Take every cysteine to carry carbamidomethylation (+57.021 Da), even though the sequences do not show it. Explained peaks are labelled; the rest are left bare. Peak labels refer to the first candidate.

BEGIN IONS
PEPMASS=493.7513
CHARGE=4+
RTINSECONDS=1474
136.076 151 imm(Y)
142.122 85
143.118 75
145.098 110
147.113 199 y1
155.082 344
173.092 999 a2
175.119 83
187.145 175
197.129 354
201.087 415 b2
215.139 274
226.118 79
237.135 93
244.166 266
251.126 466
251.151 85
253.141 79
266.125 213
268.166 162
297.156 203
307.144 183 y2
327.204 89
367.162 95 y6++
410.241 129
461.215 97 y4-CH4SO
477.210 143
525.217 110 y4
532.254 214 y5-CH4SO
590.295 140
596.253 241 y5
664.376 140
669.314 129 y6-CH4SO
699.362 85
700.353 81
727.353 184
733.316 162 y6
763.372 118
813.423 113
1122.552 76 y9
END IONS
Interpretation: AELTAVHQYLLHAAM[Oxidation]CK
Chance of being right: 0.90
Modified residues: oxidation on M15
Explained intensity: 41%
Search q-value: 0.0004
Protein's organism: Nitrospira moscoviensis
Stretches of unproven order: A1-E2, L3-Q8, Y9-L11, A14-M15

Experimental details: The sample was sourced from Nitrospira moscoviensis. Sample conditions: strain: M-1; genome: NZ_CP011801.1; material: cells; medium: NOB mineral salts medium with nitrite; setting: membrane bioreactor, steady state; extract: membrane protein fraction (DDM solubilised). The digest was prepared with trypsin. Source instrument: Q Exactive.